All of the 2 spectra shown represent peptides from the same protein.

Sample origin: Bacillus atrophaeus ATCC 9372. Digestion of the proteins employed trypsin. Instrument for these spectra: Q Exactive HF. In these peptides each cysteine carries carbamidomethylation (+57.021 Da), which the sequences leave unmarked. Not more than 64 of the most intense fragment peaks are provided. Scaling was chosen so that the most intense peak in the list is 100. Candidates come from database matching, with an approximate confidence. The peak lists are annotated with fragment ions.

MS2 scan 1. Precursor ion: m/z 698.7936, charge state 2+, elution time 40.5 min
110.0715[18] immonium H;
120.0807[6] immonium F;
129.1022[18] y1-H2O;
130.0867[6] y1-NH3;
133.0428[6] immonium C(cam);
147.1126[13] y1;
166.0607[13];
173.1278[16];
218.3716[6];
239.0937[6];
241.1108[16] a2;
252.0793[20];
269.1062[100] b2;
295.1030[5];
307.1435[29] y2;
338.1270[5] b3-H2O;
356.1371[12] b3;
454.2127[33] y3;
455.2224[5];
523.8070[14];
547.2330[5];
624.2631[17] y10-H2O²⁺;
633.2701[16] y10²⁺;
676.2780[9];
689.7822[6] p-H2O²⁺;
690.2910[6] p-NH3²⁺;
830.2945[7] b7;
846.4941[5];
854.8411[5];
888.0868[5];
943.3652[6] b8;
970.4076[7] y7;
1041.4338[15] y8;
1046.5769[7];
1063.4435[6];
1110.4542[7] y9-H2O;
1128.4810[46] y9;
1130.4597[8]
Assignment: MHSAENCIFCK
Probability correct: 99%

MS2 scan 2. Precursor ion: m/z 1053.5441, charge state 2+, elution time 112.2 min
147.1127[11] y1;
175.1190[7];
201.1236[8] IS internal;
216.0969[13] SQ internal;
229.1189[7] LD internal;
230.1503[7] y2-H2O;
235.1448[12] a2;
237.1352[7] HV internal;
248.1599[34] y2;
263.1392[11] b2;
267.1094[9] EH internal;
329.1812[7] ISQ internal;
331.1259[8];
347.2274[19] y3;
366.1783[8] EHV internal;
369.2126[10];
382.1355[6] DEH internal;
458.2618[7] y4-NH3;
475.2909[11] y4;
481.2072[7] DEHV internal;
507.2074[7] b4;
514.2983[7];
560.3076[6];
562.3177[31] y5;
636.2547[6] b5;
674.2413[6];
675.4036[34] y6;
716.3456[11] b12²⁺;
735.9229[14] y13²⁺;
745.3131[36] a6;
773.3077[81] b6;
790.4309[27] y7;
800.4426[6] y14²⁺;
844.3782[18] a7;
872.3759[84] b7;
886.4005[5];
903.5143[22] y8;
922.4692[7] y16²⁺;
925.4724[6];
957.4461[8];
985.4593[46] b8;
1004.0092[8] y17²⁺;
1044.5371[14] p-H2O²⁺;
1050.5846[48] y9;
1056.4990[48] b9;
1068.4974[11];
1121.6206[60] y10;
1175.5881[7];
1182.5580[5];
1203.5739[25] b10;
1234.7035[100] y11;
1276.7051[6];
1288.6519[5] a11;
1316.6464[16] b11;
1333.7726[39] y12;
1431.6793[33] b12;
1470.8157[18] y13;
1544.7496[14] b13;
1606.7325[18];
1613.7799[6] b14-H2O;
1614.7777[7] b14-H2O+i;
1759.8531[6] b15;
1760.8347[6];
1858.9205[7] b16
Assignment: VYEDEHVLAFLDISQVTK
Probability correct: 99%

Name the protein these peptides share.
Hit-family hydrolase (BATR1942_02645, A0ABM5LU96).

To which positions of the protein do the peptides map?
MHSAENCIFCK (1-11), VYEDEHVLAFLDISQVTK (22-39).

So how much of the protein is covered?
The covered part amounts to 29 of 145 residues (20%).